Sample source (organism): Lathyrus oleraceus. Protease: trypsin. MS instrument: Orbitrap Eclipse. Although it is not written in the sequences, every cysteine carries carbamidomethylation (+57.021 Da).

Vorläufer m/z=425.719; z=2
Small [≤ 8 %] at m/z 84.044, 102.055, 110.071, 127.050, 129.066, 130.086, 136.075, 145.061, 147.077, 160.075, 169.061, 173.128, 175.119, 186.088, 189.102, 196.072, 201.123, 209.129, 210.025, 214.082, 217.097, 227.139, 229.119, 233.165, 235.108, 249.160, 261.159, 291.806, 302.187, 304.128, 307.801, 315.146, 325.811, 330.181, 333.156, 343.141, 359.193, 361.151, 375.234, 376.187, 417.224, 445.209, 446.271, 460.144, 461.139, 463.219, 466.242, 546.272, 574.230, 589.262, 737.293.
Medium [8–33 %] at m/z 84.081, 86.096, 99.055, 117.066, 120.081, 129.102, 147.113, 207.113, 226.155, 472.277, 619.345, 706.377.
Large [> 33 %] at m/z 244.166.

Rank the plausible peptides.
1. GSSFLDPK	99%

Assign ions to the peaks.
84.081 -> imm(K-NH3) | 86.096 -> imm(L/I) | 117.066 -> a2+ | 120.081 -> imm(F) | 127.050 -> b2-H2O+ | 129.102 -> y1-H2O+ | 130.086 -> y1-NH3+ | 145.061 -> b2+ | 147.113 -> y1+ | 201.123 -> int(LD-CO) | 207.113 -> int(SF-CO) | 214.082 -> b3-H2O+ | 217.097 -> int(SF-H2O) | 226.155 -> y2-H2O+ | 227.139 -> y2-NH3+ | 229.119 -> int(LD) | 233.165 -> int(FL-CO) | 235.108 -> int(SF) | 244.166 -> y2+ | 261.159 -> int(FL) | 359.193 -> y3+ | 361.151 -> b4-H2O+ | 376.187 -> int(FLD) | 463.219 -> int(SFLD) | 472.277 -> y4+ | 589.262 -> b6-H2O+ | 619.345 -> y5+ | 706.377 -> y6+

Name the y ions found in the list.
y1, y2, y3, y4, y5 and y6.

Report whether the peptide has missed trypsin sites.
Missed cleavages: none.

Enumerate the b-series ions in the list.
b2.